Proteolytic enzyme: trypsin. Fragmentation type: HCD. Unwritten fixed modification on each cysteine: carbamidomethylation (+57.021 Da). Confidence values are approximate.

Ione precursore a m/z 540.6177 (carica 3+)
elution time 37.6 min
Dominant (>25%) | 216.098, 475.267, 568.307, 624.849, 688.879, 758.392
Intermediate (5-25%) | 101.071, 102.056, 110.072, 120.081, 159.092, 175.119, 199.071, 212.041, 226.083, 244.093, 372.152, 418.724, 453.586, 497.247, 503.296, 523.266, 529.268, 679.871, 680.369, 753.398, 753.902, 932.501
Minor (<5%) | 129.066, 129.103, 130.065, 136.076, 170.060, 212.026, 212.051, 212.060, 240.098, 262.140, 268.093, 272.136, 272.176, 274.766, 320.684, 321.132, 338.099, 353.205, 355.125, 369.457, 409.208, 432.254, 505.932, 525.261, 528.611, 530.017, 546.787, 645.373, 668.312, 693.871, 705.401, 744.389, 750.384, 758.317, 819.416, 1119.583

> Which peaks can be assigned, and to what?
ion	m/z
immonium Q	101.071
immonium E	102.056
immonium W	159.092
y1	175.119
a2	216.098
b2-H2O	226.083
b2	244.093
y6++	353.205
b3-NH3	355.125
b3	372.152
y7++	418.724
y8++	475.267
y9++	568.307
y10++	624.849
y11-H2O++	679.871
y11-NH3++	680.369
y11++	688.879
y6	705.401
y12-H2O++	744.389
y12++	753.398
y12++ isotope	753.902
y7-NH3	819.416
y8-NH3	932.501

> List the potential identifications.
NEQLWIMTTATRR
Chance of being right: 99%

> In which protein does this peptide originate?
Zinc finger protein 226 (ZNF226, Q9NYT6), residues 62 to 74.

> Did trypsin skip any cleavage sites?
1 in total, after R12.

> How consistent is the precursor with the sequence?
Computed m/z 540.6156, giving +3.9 ppm error.